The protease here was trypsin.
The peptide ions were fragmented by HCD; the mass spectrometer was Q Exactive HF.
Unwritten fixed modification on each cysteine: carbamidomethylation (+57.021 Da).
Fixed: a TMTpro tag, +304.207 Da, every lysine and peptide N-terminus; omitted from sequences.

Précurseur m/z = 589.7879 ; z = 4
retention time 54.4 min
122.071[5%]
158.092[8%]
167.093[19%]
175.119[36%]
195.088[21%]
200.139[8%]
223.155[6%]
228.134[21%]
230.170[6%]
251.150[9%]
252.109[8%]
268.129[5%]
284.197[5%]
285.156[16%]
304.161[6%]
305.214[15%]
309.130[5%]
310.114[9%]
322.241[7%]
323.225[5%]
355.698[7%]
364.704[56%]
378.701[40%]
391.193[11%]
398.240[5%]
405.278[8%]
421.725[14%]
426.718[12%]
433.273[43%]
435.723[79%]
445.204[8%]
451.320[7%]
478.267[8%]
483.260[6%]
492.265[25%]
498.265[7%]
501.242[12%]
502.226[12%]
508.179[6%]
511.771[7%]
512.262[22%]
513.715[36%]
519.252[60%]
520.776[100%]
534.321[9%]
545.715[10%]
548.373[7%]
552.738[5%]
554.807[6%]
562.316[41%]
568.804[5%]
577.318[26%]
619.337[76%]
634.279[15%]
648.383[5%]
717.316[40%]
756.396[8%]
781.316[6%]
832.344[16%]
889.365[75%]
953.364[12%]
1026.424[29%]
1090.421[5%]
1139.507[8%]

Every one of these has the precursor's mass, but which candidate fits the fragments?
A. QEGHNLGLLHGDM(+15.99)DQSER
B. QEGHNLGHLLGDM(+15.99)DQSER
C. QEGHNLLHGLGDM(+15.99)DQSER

Chosen: A (QEGHNLGLLHGDM(+15.99)DQSER). Totals of matched b and y ions: 18 for A, 15 for B and 14 for C.

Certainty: very high, 99%
Assigned peaks:
175.119	y1 +R
304.161	y2 +E
391.193	y3 +S
519.252	y4 +Q
634.279	y5 +D
781.316	y6 +M(+15.99)
953.364	y8 +GD
1090.421	y9 +H
545.715	y9²⁺
433.273	b1 +Q
562.316	b2 +E
619.337	b3 +G
756.396	b4 +H
378.701	b4²⁺
435.723	b5²⁺ +N
492.265	b6²⁺ +L
520.776	b7²⁺ +G
577.318	b8²⁺ +L
158.092	y1-NH3
501.242	y4-H2O
502.226	y4-NH3
309.130	y5-NH3²⁺
717.316	y6-CH4SO
832.344	y7-CH4SO
889.365	y8-CH4SO
1026.424	y9-CH4SO
513.715	y9-CH4SO²⁺
1139.507	y10-CH4SO
426.718	b5-H2O²⁺
483.260	b6-H2O²⁺
511.771	b7-H2O²⁺
512.262	b7-NH3²⁺
568.804	b8-NH3²⁺
405.278	a1
534.321	a2
167.093	int. GH-CO
195.088	int. GH
200.139	int. NL-CO
223.155	int. LH-CO
228.134	int. NL
251.150	int. LH
252.109	int. HN
284.197	int. LGL
285.156	int. NLG
310.114	int. HGD
398.240	int. NLGL
305.214	whole tag